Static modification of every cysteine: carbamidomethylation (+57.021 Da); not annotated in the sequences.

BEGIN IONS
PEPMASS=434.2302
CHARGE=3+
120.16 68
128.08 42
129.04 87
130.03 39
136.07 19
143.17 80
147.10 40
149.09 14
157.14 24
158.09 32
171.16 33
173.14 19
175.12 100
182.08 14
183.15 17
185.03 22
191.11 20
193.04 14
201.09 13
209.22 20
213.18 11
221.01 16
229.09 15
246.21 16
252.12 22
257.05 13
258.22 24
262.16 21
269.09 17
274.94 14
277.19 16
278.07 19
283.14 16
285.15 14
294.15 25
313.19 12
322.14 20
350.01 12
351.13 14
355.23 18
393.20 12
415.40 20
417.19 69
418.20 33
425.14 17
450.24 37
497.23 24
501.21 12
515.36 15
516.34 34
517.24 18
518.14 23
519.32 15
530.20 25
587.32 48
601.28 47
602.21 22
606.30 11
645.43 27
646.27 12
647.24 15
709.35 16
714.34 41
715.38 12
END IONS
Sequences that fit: no reliable match
Precursor neutral mass: 1299.669 Da

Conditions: Source organism: Homo sapiens. The study asks whether the mitochondrial fission GTPase Drp1 is phosphorylated at S579 by ERK2 kinase. Purified recombinant wild-type Drp1 or an S600D phosphomimetic mutant was phosphorylated in vitro by ERK2 and analysed by mass spectrometry to identify phosphorylation sites. Experimental condition: material: purified recombinant Drp1 protein; extract: in-gel trypsin digest. Acquired on Orbitrap Fusion. Fragment m/z values are accurate only to about 0.5.